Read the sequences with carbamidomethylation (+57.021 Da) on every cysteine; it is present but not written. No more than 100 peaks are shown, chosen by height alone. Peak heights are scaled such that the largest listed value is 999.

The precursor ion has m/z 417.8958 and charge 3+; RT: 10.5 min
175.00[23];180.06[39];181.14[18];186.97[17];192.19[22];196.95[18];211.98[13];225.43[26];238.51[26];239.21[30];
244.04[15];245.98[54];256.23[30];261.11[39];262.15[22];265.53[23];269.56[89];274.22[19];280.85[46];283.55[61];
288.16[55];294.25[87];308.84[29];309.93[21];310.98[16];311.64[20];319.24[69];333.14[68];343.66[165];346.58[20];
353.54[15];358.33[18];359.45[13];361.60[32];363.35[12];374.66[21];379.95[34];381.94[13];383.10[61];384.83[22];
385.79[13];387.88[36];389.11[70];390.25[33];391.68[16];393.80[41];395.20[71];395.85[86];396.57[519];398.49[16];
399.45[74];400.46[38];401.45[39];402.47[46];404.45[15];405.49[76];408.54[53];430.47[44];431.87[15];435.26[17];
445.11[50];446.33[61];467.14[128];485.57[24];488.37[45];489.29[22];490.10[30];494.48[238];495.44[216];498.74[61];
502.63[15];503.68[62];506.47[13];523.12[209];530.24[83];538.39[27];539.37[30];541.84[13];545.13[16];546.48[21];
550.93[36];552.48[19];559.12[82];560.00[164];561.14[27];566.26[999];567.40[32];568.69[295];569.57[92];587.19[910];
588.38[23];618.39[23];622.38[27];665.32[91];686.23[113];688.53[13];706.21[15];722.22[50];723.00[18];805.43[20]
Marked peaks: y1 +R at 175.00, y3 +HA at 383.10, y4 +M[+15.9949] at 530.24, y5 +G at 587.19, y5++ at 294.25, y6 +V at 686.23, y6++ at 343.66, b4 at 467.14, b5 +V at 566.26, b6 +V at 665.32, b5 13C at 567.40, y5 13C at 588.38
Candidates, best first:
* VRPNVVGM[+15.9949]HAR [0.99]
PTMs: oxidation on M8 | Calculated mass: 1250.6666 Da | Precursor mass error: -0.8 ppm | Explained intensity: 38% | Cleavages seen: 6 of 10 | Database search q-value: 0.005 | Protein match: Aldehyde-alcohol dehydrogenase (C8U37_1337, A0A2T5I843) | Residues: 306-316 | Organism: Trichococcus patagoniensis | Measured neutral mass: 1250.666 Da | Peptide ends: one end was not made by the enzyme

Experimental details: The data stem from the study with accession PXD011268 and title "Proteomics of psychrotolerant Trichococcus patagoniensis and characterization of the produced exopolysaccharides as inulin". organism=Trichococcus patagoniensis. Sample details: strain: DSM 18806T; material: cells; treatment: growth at 30 °C; extract: French press lysate, in-gel tryptic digest; fraction: gel slice a. Peptides were generated by digestion with trypsin. MS/MS on LTQ Orbitrap, fragmentation by CID. Expect fragment mass errors of up to 0.5 m/z.